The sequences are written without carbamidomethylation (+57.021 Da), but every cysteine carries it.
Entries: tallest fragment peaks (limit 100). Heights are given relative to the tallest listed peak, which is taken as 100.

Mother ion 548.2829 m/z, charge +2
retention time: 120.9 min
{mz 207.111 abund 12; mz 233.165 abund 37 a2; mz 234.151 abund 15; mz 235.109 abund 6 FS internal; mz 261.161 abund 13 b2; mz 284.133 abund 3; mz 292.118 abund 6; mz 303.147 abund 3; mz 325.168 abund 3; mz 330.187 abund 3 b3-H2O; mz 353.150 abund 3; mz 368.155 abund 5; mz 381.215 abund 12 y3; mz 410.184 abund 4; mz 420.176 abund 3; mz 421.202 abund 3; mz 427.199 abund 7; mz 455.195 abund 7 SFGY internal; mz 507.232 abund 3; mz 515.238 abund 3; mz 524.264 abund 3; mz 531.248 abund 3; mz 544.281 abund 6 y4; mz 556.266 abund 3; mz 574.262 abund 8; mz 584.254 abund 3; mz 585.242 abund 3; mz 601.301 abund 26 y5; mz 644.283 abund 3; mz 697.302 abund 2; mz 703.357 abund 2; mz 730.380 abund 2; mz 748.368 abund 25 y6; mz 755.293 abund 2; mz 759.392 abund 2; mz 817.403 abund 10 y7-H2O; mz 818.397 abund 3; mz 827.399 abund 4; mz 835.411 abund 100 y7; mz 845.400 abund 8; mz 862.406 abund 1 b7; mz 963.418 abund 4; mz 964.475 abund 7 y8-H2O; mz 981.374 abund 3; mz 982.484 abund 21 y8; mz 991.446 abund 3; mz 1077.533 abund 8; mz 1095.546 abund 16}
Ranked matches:
1. LFSFGYFSK | 0.99
Modified residues: none | Formula: C56H74N10O13 | Theoretical neutral mass: 1094.5437 Da | Bonds covered: 7 of 8 | Measured neutral mass: 1094.551 Da | Residues whose order the peaks leave open: S8-K9

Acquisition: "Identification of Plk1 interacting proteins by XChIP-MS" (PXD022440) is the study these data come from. Taxonomy: Xenopus laevis. Sample conditions: material: chromatin immunoprecipitate from sperm nuclei replicated in egg extract; extract: formaldehyde cross-linked chromatin immunoprecipitation, in-gel tryptic digest. Digestion: trypsin. Acquired on TripleTOF 4600.